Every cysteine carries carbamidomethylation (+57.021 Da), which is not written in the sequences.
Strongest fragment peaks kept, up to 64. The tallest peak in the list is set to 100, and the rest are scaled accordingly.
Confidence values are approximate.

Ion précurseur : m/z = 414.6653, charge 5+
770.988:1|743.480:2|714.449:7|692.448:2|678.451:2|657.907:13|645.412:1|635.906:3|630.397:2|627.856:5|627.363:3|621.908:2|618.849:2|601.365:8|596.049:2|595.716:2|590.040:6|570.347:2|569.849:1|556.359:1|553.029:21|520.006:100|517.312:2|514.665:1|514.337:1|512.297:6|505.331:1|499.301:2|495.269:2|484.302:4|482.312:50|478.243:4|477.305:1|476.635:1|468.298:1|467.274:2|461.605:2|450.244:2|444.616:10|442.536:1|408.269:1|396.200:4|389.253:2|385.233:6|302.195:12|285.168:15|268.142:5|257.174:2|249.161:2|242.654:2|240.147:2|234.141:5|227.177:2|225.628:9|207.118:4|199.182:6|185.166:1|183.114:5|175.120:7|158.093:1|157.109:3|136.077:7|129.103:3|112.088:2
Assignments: 112.09 = Imm-R-17 | 136.08 = Imm-Y | 157.11 = y1-18 | 158.09 = y1-17 | 175.12 = y1 | 199.18 = LL-28 internal | 207.12 = b3^2 | 227.18 = LL internal | 257.17 = a2 | 268.14 = b2-17 | 285.17 = b2 | 385.23 = a3 | 389.25 = y3 | 396.20 = b3-17 | 444.62 = y10^3 | 482.31 = y11^3 | 484.30 = a4 | 495.27 = b4-17 | 499.30 = y4-18 | 512.30 = b4 | 517.31 = y4 | 520.01 = y12^3 | 553.03 = y13^3 | 595.72 = y14^3 | 596.05 = y14^3 13C | 601.37 = y9-17^2 | 630.40 = y5 | 657.91 = y10-17^2 | 714.45 = y11-17^2 | 743.48 = y6 | 770.99 = y12-17^2
Peptide matches:
#1 RQQVLLLYRRILQTIR, 99%
PTMs: none
Error: +7.5 ppm
Share of listed intensity explained: 76%
Bond coverage: 10 of 15
Protein: LYR motif-containing protein 2 (LYRM2, Q9NU23)
Organism: Homo sapiens

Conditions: The origin of the sample is Homo sapiens. The sample was digested using trypsin. Peptides were fragmented with HCD.